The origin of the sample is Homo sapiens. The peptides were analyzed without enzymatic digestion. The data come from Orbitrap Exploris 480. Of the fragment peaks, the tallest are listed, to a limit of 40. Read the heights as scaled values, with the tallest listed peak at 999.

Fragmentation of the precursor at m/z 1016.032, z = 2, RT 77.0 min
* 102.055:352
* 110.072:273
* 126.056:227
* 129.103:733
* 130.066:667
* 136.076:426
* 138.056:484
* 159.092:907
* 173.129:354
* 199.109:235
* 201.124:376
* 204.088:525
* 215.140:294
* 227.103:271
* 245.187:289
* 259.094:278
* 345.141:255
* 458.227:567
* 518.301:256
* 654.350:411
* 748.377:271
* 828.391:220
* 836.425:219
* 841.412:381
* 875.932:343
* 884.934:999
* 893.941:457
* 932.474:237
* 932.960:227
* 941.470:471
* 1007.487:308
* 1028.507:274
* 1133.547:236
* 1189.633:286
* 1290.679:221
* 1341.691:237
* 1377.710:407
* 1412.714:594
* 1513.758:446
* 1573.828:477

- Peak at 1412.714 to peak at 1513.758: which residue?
  With a residue mass of 101.048, threonine (T) matches the gap of 101.044.

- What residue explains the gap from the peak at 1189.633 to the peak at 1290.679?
  A gap of 101.046 fits threonine (T), residue mass 101.048.

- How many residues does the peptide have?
  19 residues.

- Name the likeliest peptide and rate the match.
  ITENPVSTGEKNAATWSIL [99%]

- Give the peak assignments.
  b17-H2O^2+ (884.934), Imm-W (159.092), b14 (1412.714), b4 (458.227), y15 (1573.828), b18-H2O^2+ (941.470), b17^2+ (893.941), b15 (1513.758), b6 (654.350), y13 (1377.710), b16-H2O^2+ (841.412), int. SI (201.124), int. SI-CO (173.129), Imm-E (102.055), b2 (215.140), y2 (245.187), y11 (1189.633), b15-H2O^2+ (748.377), y4 (518.301), int. TEN (345.141), y12 (1290.679)

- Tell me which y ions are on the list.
  y2, y4, y11, y12, y13 and y15.

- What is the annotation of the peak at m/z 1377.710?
  What appears at m/z 1377.710 is y13, namely the last 13 residues (STGEKNAATWSIL), charge 1+.